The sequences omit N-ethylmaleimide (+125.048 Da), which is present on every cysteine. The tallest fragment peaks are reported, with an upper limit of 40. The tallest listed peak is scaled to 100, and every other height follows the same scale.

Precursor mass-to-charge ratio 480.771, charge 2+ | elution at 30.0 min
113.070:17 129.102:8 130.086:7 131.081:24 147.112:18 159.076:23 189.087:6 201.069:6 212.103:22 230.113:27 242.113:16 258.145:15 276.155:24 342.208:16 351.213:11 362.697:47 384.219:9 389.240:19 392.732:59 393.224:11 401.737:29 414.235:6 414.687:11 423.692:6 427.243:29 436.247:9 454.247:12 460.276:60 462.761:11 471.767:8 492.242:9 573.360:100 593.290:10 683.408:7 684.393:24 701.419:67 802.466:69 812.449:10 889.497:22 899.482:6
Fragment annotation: y1-18 at 129.102 | y1-17 at 130.086 | a2 at 131.081 | y1 at 147.112 | b2 at 159.076 | internal-ST at 189.087 | internal-TQ-18 at 212.103 | internal-TQ at 230.113 | b3-18 at 242.113 | y2-18 at 258.145 | y2 at 276.155 | y6-18^2 at 342.208 | y6^2 at 351.213 | y3 at 389.240 | y7-18^2 at 392.732 | y7-17^2 at 393.224 | y7^2 at 401.737 | internal-TQIA at 414.235 | y8-18^2 at 436.247 | y4 at 460.276 | p-18^2 at 471.767 | y5 at 573.360 | y6-18 at 683.408 | y6-17 at 684.393 | y6 at 701.419 | y7 at 802.466 | y8 at 889.497
First choice: ASTQIAIEK
Conf.: 99%
Modified residues: none
Chemical formula: C41H73N11O15
Monoisotopic mass: 959.5288 Da
Intensity explained: 79%
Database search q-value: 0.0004
Measured neutral mass: 959.527 Da
Stretches of unproven order: none

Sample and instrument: Species in the dataset: Yarrowia lipolytica and Rhodotorula toruloides. The sample: strain: IFO0880; material: cells; method: label-free data-dependent acquisition, Orbitrap Fusion Lumos. The digest was prepared with trypsin. Fragmented using HCD.